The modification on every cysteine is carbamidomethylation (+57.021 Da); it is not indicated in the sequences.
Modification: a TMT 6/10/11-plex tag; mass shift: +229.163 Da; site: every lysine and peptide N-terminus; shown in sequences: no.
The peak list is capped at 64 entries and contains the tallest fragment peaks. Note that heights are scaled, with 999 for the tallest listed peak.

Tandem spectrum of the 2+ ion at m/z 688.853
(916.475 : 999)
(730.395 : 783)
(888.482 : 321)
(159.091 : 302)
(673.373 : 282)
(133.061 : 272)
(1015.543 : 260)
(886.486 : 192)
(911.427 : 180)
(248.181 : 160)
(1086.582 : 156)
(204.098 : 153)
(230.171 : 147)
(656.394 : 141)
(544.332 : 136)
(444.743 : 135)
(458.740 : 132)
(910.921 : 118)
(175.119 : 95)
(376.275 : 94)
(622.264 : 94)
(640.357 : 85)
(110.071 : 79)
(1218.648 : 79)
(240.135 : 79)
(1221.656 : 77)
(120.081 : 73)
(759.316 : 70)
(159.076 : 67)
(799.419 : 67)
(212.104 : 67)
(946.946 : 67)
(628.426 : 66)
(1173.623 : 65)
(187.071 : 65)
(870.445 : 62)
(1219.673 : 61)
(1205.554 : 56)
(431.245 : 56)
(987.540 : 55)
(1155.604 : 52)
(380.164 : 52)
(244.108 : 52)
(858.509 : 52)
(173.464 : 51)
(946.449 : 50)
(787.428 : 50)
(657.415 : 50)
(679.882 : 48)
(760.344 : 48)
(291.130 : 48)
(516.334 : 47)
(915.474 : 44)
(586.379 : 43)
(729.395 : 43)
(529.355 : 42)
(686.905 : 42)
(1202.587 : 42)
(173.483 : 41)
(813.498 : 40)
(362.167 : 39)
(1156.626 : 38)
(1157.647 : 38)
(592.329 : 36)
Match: NSIEGWVASAN, 99%
Share of listed intensity explained: 57%
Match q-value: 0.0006
Precursor neutral mass: 1375.691 Da
Stretches of unproven order: N1-S2
Peaks accounted for:
(916.475 : 999) (b6)
(730.395 : 783) (b5)
(888.482 : 321) (a6)
(159.091 : 302) (W immonium)
(673.373 : 282) (b4)
(133.061 : 272) (y1)
(1015.543 : 260) (b7)
(886.486 : 192) (none)
(911.427 : 180) (none)
(248.181 : 160) (none)
(1086.582 : 156) (b8)
(204.098 : 153) (y2)
(230.171 : 147) (whole tag)
(656.394 : 141) (none)
(544.332 : 136) (b3)
(444.743 : 135) (none)
(458.740 : 132) (none)
(910.921 : 118) (none)
(175.119 : 95) (none)
(376.275 : 94) (none)
(622.264 : 94) (none)
(640.357 : 85) (none)
(110.071 : 79) (none)
(1218.648 : 79) (none)
(240.135 : 79) (none)
(1221.656 : 77) (none)
(120.081 : 73) (none)
(759.316 : 70) (none)
(159.076 : 67) (internal AS)
(799.419 : 67) (none)
(212.104 : 67) (none)
(946.946 : 67) (none)
(628.426 : 66) (none)
(1173.623 : 65) (b9)
(187.071 : 65) (y2-17)
(870.445 : 62) (none)
(1219.673 : 61) (none)
(1205.554 : 56) (none)
(431.245 : 56) (b2)
(987.540 : 55) (none)
(1155.604 : 52) (b9-18)
(380.164 : 52) (none)
(244.108 : 52) (internal GW)
(858.509 : 52) (none)
(173.464 : 51) (none)
(946.449 : 50) (none)
(787.428 : 50) (none)
(657.415 : 50) (none)
(679.882 : 48) (none)
(760.344 : 48) (none)
(291.130 : 48) (y3)
(516.334 : 47) (a3)
(915.474 : 44) (none)
(586.379 : 43) (none)
(729.395 : 43) (none)
(529.355 : 42) (none)
(686.905 : 42) (none)
(1202.587 : 42) (none)
(173.483 : 41) (none)
(813.498 : 40) (none)
(362.167 : 39) (y4)
(1156.626 : 38) (none)
(1157.647 : 38) (none)
(592.329 : 36) (none)

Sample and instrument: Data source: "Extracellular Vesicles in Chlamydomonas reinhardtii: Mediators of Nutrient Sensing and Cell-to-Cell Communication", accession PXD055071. The sample analysed here came from Chlamydomonas reinhardtii. Sample conditions: material: extracellular vesicles from culture medium. Proteins were digested with trypsin. Run on Orbitrap Fusion, fragmented with HCD.